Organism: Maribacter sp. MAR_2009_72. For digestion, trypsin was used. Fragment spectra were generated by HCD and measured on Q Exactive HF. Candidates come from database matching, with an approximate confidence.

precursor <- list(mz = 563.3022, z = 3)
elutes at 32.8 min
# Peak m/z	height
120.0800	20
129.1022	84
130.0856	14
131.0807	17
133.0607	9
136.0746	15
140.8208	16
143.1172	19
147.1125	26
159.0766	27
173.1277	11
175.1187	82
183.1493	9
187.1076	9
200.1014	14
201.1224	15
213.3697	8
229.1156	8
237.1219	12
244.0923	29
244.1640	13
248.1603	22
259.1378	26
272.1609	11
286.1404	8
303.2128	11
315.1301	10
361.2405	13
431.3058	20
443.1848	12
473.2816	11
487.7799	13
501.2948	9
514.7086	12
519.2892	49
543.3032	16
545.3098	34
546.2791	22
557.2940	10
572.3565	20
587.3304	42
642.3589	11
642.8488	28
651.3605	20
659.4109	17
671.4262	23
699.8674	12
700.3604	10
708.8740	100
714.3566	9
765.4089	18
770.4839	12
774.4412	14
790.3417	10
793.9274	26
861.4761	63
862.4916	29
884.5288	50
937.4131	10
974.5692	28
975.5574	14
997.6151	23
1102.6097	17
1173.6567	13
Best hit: TGIDQAQISDLDKKR, almost certain, 99%
PTMs: none
Molecular formula: C70H122N22O26
Error: -3.1 ppm
Matched intensity: 54%
Cleavages seen: 13 of 14
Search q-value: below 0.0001
Observed mass: 1686.885 Da
Order taken from the database: L11-D12
Annotated peaks:
131.0807,a(2)+
159.0766,b(2)+
173.1277,internal IS-CO
175.1187,y(1)+
200.1014,internal QA
201.1224,internal IS
229.1156,internal ID
244.0923,internal DQ
244.1640,a(3)+
272.1609,b(3)+
286.1404,internal GID
303.2128,y(2)+
315.1301,internal DQA
431.3058,y(3)+
443.1848,internal DQAQ
487.7799,y(8)++
543.3032,y(9)-NH3++
557.2940,precursor-H2O+++
587.3304,y(10)++
642.3589,y(11)-H2O++
642.8488,y(11)-NH3++
651.3605,y(11)++
659.4109,y(5)+
699.8674,y(12)-H2O++
700.3604,y(12)-NH3++
708.8740,y(12)++
765.4089,y(13)++
774.4412,y(6)+
793.9274,y(14)++
861.4761,y(7)+
974.5692,y(8)+
1102.6097,y(9)+
1173.6567,y(10)+